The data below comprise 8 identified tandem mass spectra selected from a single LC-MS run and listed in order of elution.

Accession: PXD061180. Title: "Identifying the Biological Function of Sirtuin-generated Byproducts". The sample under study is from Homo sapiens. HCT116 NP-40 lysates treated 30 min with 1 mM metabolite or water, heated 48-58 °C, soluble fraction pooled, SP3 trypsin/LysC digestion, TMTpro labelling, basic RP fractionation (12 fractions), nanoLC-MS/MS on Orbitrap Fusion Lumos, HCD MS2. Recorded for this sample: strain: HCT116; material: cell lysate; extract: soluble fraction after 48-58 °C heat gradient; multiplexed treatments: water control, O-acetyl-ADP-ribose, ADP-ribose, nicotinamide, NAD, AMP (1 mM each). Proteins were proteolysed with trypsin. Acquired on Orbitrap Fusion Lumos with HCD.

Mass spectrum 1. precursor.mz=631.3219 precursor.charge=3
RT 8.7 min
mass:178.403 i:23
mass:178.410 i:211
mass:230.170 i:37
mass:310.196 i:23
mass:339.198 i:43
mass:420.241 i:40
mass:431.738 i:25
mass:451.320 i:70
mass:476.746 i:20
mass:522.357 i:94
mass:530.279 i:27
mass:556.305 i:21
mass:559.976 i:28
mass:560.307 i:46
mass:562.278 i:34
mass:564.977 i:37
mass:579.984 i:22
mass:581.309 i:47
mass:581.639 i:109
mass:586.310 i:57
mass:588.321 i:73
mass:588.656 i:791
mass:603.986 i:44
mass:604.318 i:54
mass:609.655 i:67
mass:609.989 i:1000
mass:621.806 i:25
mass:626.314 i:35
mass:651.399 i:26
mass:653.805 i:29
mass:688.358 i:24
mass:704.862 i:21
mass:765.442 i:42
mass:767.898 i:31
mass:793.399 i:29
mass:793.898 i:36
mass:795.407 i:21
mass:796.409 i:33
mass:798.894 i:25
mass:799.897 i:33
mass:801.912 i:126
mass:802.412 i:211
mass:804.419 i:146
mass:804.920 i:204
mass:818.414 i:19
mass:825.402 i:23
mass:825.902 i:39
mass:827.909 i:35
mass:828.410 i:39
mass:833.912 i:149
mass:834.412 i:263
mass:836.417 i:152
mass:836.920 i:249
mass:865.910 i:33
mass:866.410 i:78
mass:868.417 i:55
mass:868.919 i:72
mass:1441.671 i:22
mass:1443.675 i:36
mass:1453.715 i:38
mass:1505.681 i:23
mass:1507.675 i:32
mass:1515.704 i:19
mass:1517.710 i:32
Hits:
- (+304.21)-DREM(+15.99)QM(+15.99)NEAK(+304.21) (90%)
Formula: C64[13C]14H132N18[15N]4O27S2 | Calculated monoisotopic mass: 1890.9425 Da | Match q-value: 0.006
Fragment ions:
  609.989 prec-CH4SO³⁺
  834.412 b4-H2O
  522.357 y2
  451.320 y1
  765.442 y4
  420.241 b1
  651.399 y3
  688.358 b3-NH3

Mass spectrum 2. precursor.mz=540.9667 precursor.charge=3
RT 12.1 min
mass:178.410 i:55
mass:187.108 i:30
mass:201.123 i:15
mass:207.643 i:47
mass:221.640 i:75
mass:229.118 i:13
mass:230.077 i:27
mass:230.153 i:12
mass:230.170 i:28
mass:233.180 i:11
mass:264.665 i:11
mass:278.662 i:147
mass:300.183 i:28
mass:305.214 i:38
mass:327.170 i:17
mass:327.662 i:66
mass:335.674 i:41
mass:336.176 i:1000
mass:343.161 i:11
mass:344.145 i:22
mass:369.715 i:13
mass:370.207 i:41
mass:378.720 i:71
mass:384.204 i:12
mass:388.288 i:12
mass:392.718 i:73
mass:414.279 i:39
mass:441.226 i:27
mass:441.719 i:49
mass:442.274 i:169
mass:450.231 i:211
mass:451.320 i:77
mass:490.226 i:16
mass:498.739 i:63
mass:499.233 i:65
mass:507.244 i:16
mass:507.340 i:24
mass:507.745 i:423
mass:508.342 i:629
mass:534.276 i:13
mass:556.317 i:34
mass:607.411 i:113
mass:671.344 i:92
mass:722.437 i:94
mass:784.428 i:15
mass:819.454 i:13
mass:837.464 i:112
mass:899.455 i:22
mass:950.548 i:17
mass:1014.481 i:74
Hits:
- (+304.21)-HNDLDDVGK(+304.21) (99%)
Formula: C57[13C]14H115N15[15N]4O23 | Calculated monoisotopic mass: 1619.8764 Da | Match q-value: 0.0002
Fragment ions:
  336.176 b3²⁺
  508.342 y2
  507.745 b6²⁺
  450.231 b5²⁺
  442.274 b1
  278.662 b2²⁺
  607.411 y3
  837.464 y5
  722.437 y4
  671.344 b3
  451.320 y1
  221.640 b1²⁺
  1014.481 b6
  392.718 b4²⁺
  327.662 b3-NH3²⁺
  499.233 b6-NH3²⁺
  498.739 b6-H2O²⁺
  441.719 b5-NH3²⁺
  414.279 a1
  305.214 whole tag
  556.317 b2
  230.077 internal-ND
  441.226 b5-H2O²⁺
  344.145 internal-DLD
  899.455 b5
  950.548 y6
  327.170 b3-H2O²⁺
  784.428 b4
  201.123 internal-DL-CO
  819.454 y5-H2O
  229.118 internal-DL
  384.204 b4-NH3²⁺
  343.161 internal-NDL

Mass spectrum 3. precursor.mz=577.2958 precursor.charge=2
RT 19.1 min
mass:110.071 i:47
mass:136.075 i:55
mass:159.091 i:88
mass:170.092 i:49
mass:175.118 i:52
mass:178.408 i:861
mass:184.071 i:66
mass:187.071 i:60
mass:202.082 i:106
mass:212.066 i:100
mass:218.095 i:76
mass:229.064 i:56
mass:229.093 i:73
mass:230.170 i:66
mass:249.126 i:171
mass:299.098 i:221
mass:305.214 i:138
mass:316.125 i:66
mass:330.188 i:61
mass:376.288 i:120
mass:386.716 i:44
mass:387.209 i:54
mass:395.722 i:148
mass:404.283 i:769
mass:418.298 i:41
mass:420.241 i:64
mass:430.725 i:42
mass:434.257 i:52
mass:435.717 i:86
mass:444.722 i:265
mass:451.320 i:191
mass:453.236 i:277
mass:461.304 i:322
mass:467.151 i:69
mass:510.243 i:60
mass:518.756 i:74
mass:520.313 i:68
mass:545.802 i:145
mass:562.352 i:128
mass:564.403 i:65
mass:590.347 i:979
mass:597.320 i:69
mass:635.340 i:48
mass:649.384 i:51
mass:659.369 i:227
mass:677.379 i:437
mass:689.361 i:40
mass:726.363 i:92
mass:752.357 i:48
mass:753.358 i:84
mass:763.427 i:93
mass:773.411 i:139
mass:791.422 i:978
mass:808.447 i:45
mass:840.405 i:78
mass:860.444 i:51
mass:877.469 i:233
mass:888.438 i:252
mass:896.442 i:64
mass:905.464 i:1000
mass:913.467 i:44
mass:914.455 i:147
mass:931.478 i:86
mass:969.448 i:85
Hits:
- (+304.21)-VGESNNMV (99%)
Formula: C41[13C]7H81N11[15N]2O17S | Calculated monoisotopic mass: 1152.5770 Da | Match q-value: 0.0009
Fragment ions:
  905.464 b6
  590.347 b3
  791.422 b5
  404.283 b1
  677.379 b4
  461.304 b2
  888.438 b6-NH3
  877.469 a6
  659.369 b4-H2O
  249.126 y2
  773.411 b5-H2O
  305.214 whole tag
  562.352 a3
  376.288 a1
  202.082 internal-SN
  763.427 a5
  229.093 internal-NN
  184.071 internal-SN-H2O
  316.125 internal-SNN
  187.071 internal-GE
  649.384 a4

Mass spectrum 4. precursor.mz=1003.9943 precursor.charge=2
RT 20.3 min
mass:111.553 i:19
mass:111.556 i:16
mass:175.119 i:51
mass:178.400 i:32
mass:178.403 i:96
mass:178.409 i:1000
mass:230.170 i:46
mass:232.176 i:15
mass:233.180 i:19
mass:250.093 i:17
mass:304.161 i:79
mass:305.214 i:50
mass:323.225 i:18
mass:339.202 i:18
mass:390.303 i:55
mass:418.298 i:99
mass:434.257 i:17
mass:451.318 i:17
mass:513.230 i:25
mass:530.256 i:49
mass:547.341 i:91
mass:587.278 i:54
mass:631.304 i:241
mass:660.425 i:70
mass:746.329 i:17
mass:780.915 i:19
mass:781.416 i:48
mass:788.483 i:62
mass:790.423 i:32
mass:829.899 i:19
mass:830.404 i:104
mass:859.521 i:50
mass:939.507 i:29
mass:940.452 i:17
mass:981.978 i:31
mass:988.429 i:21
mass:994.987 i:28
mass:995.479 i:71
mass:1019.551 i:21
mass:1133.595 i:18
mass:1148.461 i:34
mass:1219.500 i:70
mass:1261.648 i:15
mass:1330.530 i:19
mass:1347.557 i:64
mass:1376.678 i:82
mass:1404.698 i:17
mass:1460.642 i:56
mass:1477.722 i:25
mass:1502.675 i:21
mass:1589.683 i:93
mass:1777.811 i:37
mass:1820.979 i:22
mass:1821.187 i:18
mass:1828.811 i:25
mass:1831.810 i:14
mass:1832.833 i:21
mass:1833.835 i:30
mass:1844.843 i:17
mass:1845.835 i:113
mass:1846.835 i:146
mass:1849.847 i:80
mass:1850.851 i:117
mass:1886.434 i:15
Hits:
- (+304.21)-IELQAC(+57.02)NQDTPEER (99%)
Formula: C76[13C]7H136N22[15N]2O31S | Calculated monoisotopic mass: 2005.9700 Da | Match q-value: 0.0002
Fragment ions:
  631.304 y5
  418.298 b1
  1589.683 y13
  547.341 b2
  1376.678 b9
  304.161 y2
  995.479 prec-NH3²⁺
  660.425 b3
  1219.500 y10
  1347.557 y11
  788.483 b4
  1460.642 y12
  390.303 a1
  175.119 y1
  305.214 whole tag
  859.521 b5
  530.256 y4
  1148.461 y9
  994.987 prec-H2O²⁺
  513.230 y4-NH3
  1477.722 b10
  1019.551 b6
  988.429 y8
  1330.530 y11-NH3
  1133.595 b7
  746.329 y6
  1261.648 b8

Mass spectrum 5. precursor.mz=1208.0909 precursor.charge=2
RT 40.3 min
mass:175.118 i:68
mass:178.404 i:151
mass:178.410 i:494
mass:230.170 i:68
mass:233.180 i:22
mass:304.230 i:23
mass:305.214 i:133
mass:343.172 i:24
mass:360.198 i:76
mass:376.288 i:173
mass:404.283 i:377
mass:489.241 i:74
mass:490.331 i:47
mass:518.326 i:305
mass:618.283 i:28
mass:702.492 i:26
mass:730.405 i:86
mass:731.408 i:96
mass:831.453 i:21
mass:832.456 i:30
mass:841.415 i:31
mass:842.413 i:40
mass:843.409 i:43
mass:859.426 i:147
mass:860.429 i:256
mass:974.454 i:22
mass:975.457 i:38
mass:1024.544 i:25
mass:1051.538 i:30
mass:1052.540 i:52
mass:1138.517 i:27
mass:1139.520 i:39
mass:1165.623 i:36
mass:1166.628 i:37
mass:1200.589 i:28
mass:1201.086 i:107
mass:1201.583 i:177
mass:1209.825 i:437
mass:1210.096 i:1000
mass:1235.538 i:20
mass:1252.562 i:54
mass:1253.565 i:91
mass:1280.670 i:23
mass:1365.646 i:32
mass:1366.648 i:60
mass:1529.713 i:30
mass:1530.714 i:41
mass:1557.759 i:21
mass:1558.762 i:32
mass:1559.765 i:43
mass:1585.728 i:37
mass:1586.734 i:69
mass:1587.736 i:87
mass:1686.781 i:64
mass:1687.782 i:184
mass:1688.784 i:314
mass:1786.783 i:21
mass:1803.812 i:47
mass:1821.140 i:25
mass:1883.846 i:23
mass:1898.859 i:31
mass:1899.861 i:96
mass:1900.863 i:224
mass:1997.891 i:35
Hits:
- (+304.21)-VNPDTGYINYDQLEENAR (99%)
Formula: C98[13C]7H160N26[15N]2O37 | Calculated monoisotopic mass: 2414.1675 Da | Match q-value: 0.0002
Fragment ions:
  404.283 b1
  518.326 b2
  376.288 a1
  859.426 y7
  305.214 whole tag
  730.405 b4
  360.198 y3
  489.241 y4
  175.118 y1
  490.331 a2
  841.415 y7-H2O
  1051.538 b7
  618.283 y5
  343.172 y3-NH3
  974.454 y8
  831.453 b5

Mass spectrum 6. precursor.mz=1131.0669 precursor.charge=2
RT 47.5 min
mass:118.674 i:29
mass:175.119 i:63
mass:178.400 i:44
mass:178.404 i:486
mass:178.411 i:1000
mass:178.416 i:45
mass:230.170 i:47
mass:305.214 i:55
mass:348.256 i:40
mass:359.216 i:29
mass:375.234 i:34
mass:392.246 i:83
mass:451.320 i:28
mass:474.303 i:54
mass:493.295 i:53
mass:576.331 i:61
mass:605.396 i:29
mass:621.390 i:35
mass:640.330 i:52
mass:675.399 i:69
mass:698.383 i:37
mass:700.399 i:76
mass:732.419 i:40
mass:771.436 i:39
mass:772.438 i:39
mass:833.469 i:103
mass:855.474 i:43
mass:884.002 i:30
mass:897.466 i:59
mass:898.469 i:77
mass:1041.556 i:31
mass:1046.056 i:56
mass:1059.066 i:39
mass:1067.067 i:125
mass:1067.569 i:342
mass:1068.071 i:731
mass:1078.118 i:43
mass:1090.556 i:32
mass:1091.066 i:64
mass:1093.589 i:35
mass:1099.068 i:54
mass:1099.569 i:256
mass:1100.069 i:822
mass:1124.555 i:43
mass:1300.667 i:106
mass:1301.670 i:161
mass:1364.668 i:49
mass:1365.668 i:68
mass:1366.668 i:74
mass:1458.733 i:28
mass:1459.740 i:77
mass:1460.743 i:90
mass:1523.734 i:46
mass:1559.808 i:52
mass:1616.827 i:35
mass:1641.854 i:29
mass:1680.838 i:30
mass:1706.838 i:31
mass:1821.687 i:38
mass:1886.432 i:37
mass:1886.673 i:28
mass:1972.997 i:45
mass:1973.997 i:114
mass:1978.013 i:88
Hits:
- (+304.21)-STM(+15.99)VGTPYWM(+15.99)APEVVTR (90%)
Formula: C94[13C]7H158N22[15N]2O30S2 | Calculated monoisotopic mass: 2260.1193 Da | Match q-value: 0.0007
Fragment ions:
  1301.670 y11-CH4SO 13C
  1300.667 y11-CH4SO
  833.469 b6-CH4SO
  392.246 b1
  700.399 y6
  1366.668 y11 13C2
  675.399 b4-CH4SO
  1365.668 y11 13C
  175.119 y1
  576.331 b3-CH4SO
  897.466 b6
  305.214 whole tag
  1099.068 prec-CH4SO²⁺
  474.303 y4
  493.295 b2
  640.330 b3
  1364.668 y11
  732.419 b5-CH4SO
  771.436 y7
  1093.589 b8-CH4SO
  375.234 y3
  1458.733 y13-CH4SO

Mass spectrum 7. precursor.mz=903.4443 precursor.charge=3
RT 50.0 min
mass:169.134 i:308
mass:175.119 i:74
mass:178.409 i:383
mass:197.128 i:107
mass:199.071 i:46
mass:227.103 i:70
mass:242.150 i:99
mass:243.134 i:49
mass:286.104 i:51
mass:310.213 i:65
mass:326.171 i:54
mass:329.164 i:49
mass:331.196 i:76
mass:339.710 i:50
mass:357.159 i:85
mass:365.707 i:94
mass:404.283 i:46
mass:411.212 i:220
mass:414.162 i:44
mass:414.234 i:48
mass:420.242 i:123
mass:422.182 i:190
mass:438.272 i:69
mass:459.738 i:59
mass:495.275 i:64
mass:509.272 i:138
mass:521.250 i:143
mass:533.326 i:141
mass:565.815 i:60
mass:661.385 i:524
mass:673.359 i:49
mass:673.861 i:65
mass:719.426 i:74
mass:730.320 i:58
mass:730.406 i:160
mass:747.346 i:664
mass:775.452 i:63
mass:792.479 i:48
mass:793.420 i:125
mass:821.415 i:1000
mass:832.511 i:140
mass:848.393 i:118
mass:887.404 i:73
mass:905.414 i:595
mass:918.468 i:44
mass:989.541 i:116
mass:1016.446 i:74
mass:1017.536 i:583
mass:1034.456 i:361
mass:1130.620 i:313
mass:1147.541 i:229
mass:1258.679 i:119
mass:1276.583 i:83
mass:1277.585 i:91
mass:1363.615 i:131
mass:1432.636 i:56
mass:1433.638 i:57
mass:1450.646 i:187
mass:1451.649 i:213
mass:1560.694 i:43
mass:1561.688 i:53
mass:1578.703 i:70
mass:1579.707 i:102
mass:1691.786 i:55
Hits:
- (+304.21)-DLQC(+57.02)PVLQSSELEGTPEVSC(+57.02)R (99%)
Formula: C106[13C]7H187N29[15N]2O41S2 | Calculated monoisotopic mass: 2707.3118 Da | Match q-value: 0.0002
Fragment ions:
  821.415 b4
  747.346 y6
  905.414 y8
  1017.536 b6
  661.385 b3
  1034.456 y9
  1130.620 b7
  169.134 internal-PV-CO
  1147.541 y10
  1451.649 y13 13C
  422.182 y3
  1450.646 y13
  521.250 y4
  533.326 b2
  1363.615 y12
  793.420 a4
  420.242 b1
  1258.679 b8
  848.393 y7
  989.541 a6
  197.128 internal-PV
  1579.707 y14 13C
  242.150 internal-LQ
  1277.585 y11 13C
  357.159 internal-C(+57.02)PV
  1276.583 y11
  175.119 y1
  1016.446 y9-H2O
  887.404 y8-H2O
  1578.703 y14
  227.103 internal-PE
  438.272 internal-PVLQ
  310.213 internal-PVL
  730.320 y6-NH3
  1433.638 y13-H2O 13C
  1432.636 y13-H2O
  1691.786 y15
  326.171 internal-PEV
  1561.688 y14-NH3
  243.134 internal-EL
  918.468 b5
  1560.694 y14-H2O

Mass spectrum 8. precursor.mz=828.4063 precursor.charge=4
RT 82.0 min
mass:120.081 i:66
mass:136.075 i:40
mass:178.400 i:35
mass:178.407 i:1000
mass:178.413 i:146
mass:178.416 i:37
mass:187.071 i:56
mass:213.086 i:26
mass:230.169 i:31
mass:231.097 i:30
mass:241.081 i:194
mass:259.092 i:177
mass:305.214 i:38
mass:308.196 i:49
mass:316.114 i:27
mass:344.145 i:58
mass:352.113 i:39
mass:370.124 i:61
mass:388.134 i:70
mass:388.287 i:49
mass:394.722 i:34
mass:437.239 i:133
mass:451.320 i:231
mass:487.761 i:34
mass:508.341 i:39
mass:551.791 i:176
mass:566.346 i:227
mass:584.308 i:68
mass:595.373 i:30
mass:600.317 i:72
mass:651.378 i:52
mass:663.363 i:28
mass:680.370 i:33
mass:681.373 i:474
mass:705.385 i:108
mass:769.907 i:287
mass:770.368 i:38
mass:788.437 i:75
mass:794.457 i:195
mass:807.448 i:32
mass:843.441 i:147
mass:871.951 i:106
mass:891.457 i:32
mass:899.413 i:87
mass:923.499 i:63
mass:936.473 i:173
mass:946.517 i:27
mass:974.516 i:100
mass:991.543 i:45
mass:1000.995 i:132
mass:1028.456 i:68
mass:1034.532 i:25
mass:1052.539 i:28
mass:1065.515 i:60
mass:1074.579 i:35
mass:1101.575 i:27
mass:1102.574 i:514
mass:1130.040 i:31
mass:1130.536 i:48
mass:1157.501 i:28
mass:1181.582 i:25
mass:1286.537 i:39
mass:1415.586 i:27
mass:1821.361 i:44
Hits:
- (+304.21)-QAFHWQPPLEFGEEEEEEIDDK(+304.21) (99%)
Formula: C137[13C]14H218N30[15N]4O49 | Calculated monoisotopic mass: 3309.5963 Da | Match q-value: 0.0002
Fragment ions:
  1102.574 b6
  681.373 y3
  769.907 b10²⁺
  451.320 y1
  566.346 y2
  794.457 y4
  241.081 internal-EE-H2O
  259.092 internal-EE
  551.791 b6²⁺
  936.473 b13²⁺
  843.441 b11²⁺
  437.239 internal-PPLE
  1000.995 b14²⁺
  705.385 b9²⁺
  871.951 b12²⁺
  974.516 b5
  788.437 b4
  600.317 b7²⁺
  388.134 internal-EEE
  584.308 internal-PPLEF
  120.081 imm F
  923.499 y5
  370.124 internal-EEE-H2O
  1065.515 b15²⁺
  344.145 internal-IDD
  187.071 internal-GE
  651.378 b3
  308.196 internal-PPL
  1130.536 b16²⁺ 13C
  305.214 whole tag
  1074.579 a6
  487.761 b5²⁺
  394.722 b4²⁺
  1130.040 b16²⁺
  231.097 internal-EE-CO
  663.363 y3-H2O
  1052.539 y6
  316.114 internal-GEE
  946.517 a5
  1181.582 y7
  1034.532 y6-H2O